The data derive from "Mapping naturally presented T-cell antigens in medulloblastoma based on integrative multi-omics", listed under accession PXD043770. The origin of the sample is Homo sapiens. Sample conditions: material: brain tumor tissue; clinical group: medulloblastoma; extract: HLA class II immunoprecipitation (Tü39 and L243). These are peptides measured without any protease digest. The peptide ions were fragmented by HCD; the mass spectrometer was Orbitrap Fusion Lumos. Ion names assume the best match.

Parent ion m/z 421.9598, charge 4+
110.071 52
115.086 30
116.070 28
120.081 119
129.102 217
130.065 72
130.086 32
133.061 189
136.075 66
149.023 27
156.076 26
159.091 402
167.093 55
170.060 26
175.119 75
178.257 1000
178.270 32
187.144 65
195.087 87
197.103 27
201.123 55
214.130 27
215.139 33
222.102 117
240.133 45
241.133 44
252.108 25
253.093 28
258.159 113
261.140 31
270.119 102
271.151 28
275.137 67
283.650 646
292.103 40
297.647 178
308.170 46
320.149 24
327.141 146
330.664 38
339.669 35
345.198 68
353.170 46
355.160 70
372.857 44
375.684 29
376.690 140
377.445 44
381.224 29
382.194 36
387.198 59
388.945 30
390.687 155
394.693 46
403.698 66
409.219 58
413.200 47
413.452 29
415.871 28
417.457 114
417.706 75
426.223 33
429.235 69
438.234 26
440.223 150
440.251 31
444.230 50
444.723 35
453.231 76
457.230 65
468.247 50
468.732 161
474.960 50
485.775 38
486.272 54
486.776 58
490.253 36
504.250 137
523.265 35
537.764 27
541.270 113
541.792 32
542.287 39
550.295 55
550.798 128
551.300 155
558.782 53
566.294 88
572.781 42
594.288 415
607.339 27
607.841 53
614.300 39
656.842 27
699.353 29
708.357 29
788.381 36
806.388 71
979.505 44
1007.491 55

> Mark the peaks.
110.071: immonium H
133.061: y(1)
159.091: immonium W
197.103: b(2)-NH3
214.130: b(2)
252.108: y(2)-H2O
253.093: y(2)-NH3
270.119: y(2)
271.151: b(3)
297.647: b(5)++
308.170: internal LGH
327.141: y(3)
330.664: y(6)-H2O++
339.669: y(6)++
390.687: b(6)++
394.693: y(8)-H2O++
403.698: y(8)++
409.219: internal HTLG
415.871: b(11)+++
417.457: parent-H2O++++
417.706: parent-NH3++++
429.235: a(4)
440.223: y(4)
444.230: y(9)-H2O++
444.723: y(9)-NH3++
453.231: y(9)++
457.230: b(4)
468.732: b(8)++
504.250: b(9)++
523.265: y(5)-H2O
541.270: y(5)
566.294: a(5)
572.781: b(10)++
594.288: b(5)
614.300: b(11)-H2O++
699.353: b(13)-H2O++
708.357: b(13)++
788.381: y(8)-H2O
806.388: y(8)
979.505: a(9)
1007.491: b(9)

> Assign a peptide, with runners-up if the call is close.
GRGWHWVGAHTLGHN
Conf.: confident

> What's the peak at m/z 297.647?
m/z 297.647 is due to b(5)++, that is, the first 5 residues (GRGWH), charge 2+.

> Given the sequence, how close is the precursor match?
The m/z should be 421.9605 in theory, so the error is -1.8 ppm.

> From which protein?
N-acetylmuramoyl-L-alanine amidase (PGLYRP2, Q96PD5), residues 460 to 474.

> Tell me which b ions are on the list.
b2, b3, b4, b5, b6, b8, b9, b10, b11 and b13.